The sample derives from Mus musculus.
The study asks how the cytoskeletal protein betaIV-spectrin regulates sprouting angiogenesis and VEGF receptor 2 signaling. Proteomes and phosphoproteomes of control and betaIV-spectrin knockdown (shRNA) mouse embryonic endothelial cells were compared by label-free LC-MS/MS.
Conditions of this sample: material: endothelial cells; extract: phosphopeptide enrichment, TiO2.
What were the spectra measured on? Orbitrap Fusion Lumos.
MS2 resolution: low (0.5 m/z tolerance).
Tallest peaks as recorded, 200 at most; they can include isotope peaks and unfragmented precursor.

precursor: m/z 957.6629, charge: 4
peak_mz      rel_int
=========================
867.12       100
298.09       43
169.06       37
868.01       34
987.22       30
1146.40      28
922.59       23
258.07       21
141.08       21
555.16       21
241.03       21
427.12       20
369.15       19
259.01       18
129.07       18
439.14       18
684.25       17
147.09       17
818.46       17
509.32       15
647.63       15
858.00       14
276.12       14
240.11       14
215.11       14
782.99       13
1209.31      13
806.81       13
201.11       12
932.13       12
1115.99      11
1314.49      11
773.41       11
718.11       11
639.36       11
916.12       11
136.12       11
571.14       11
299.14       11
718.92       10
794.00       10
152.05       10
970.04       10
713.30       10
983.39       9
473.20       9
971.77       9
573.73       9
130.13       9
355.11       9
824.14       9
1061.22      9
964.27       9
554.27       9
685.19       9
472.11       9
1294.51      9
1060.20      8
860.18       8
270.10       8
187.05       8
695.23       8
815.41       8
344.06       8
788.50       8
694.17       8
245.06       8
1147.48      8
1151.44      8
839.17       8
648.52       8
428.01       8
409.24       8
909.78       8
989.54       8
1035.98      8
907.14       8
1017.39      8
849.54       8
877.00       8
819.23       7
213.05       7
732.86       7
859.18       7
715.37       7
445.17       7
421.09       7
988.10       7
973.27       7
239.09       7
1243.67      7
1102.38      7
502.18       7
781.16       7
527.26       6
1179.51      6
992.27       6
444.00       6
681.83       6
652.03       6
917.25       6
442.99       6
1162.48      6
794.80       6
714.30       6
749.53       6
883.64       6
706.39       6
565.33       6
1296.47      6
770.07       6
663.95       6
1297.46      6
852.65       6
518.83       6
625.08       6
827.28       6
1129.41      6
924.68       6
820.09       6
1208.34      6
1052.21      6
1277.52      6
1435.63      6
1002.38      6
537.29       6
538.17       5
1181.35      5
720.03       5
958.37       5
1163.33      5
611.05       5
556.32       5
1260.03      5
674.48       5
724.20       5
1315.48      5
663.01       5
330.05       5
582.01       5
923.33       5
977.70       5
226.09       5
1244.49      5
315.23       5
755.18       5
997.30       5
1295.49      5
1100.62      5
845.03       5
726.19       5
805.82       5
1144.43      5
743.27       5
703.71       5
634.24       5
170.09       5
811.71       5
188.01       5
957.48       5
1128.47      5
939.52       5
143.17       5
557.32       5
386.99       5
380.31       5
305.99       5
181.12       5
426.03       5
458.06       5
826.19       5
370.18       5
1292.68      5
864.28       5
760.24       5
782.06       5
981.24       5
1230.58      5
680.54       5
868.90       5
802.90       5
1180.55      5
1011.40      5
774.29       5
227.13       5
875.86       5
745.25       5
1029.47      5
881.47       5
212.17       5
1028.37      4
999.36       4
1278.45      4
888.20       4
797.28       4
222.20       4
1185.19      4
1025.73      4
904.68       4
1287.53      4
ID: VDEEEGEKTEPAPAEEQEPAEGTDQARLS[Phospho]ADYEK 0.75; or VDEEEGEKTEPAPAEEQEPAEGT[Phospho]DQARLSADYEK 0.25
The fragments leave the site open.
From protein: A-kinase anchor protein 12 (Akap12, Q9WTQ5)
Taxon: Mus musculus
Annotated peaks (first sequence): 129.07 y1-H2O; 136.12 immonium Y; 147.09 y1; 187.05 a2; 215.11 b2; 258.07 y2-H2O; 276.12 y2; 344.06 b3; 439.14 y3; 473.20 b4; 509.32 b9²⁺; 554.27 y4; 573.73 b10²⁺; 782.99 y14-H3PO4²⁺ or y20³⁺; 818.46 y15-H3PO4²⁺; 867.12 y16-H3PO4²⁺; 916.12 y16²⁺; 1017.39 b9; 1060.20 y19-H3PO4²⁺; 1128.47 b10-H2O; 1146.40 b10; 1147.48 b10 13C; 1209.31 y21²⁺; 1277.52 y11-H3PO4; 1278.45 y11-H3PO4 13C; 1314.49 b12; 1315.48 b12 13C; 1435.63 y13-H3PO4